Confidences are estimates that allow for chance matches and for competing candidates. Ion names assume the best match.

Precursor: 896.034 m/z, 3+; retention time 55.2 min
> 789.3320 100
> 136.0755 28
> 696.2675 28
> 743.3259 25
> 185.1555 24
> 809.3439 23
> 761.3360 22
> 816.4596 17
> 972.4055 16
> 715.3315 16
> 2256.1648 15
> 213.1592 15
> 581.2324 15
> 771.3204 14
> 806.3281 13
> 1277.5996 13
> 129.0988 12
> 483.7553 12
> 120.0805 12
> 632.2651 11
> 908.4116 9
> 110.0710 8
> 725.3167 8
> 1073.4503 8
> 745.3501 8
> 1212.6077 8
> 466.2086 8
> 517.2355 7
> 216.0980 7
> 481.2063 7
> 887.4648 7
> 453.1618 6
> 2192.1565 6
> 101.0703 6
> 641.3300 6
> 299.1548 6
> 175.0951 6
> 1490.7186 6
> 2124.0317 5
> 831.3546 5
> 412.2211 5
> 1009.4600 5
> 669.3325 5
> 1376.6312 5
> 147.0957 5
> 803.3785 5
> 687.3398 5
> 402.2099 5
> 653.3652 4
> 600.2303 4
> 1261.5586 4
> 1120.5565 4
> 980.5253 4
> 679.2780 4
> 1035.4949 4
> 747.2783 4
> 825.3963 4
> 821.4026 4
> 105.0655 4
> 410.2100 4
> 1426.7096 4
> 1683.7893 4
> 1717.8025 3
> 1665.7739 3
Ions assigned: 466.2086 (y4) | 581.2324 (y5 +N(deam)) | 696.2675 (y6 +D) | 809.3439 (y7 +L) | 972.4055 (y8 +Y) | 1073.4503 (y9 +T) | 1261.5586 (y11 +ST) | 453.1618 (b4) | 600.2303 (b5 +F) | 402.2099 (y4-64) | 517.2355 (y5-64) | 632.2651 (y6-64) | 745.3501 (y7-64) | 908.4116 (y8-64) | 1009.4600 (y9-64) | 101.0703 (immonium Q) | 120.0805 (immonium F) | 136.0755 (immonium Y)
Best match: SSYDFFSQSNFDSTTYLDN(deam)GM(ox)SR
Conf.: 0.90
Elemental formula: C115H160N28O45S
Residues the ladder does not order: S1-D4, F6-D12, S13-T14, G20-R23

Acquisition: Digestion was done with trypsin.